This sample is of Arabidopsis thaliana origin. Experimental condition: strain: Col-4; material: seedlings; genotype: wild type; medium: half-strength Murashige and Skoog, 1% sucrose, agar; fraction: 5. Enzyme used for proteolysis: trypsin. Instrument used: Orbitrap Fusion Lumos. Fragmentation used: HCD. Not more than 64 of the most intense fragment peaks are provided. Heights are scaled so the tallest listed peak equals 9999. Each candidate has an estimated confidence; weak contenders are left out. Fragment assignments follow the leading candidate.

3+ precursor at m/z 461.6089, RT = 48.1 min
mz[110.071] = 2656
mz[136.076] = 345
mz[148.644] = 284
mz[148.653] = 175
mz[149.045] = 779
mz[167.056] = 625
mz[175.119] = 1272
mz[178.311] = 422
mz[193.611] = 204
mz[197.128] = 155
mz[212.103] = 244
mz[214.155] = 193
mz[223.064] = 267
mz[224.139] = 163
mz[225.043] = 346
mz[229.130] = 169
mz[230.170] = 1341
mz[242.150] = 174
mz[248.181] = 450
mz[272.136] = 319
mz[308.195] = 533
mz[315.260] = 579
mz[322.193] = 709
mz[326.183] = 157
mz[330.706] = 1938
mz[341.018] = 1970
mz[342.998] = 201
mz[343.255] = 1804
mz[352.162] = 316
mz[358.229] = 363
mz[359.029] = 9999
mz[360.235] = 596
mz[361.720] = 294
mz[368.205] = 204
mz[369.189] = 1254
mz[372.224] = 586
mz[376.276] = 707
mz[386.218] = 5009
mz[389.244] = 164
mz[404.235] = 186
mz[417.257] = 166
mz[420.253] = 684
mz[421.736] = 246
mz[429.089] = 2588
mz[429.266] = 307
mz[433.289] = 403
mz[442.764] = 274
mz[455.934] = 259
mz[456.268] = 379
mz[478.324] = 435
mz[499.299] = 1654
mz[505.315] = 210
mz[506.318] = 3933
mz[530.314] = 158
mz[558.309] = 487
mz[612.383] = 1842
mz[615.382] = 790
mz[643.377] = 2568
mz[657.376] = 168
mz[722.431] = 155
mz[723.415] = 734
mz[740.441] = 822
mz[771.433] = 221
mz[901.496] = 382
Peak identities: y1 = 175.119, y3 = 386.218, y3^2 = 193.611, y4 = 499.299, y5 = 612.383, y6 = 740.441, b1 = 343.255, b2 = 506.318, b3 = 643.377, b3^2 = 322.193, b4 = 771.433, b5^2 = 442.764, y2-NH3 = 272.136, y3-H2O = 368.205, y3-NH3 = 369.189, y6-NH3 = 723.415, a1 = 315.260, a2 = 478.324, a3 = 615.382, p-NH3^3 = 455.934, internal PN = 212.103, internal QL-CO = 214.155, internal QL = 242.150, immonium H = 110.071, immonium Y = 136.076, intact tag = 230.170, p-NH3^3 13C = 456.268
Peptide: (tmt)-IYHQLIPNR, 99%
Elemental formula: C61[13C]4H104N17[15N]O15; Monoisotopic mass: 1381.8033 Da; Precursor error: +1.1 ppm; Share of listed intensity explained: 52%; Cleavages seen: 7 of 8; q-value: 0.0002; Measured neutral mass: 1381.805 Da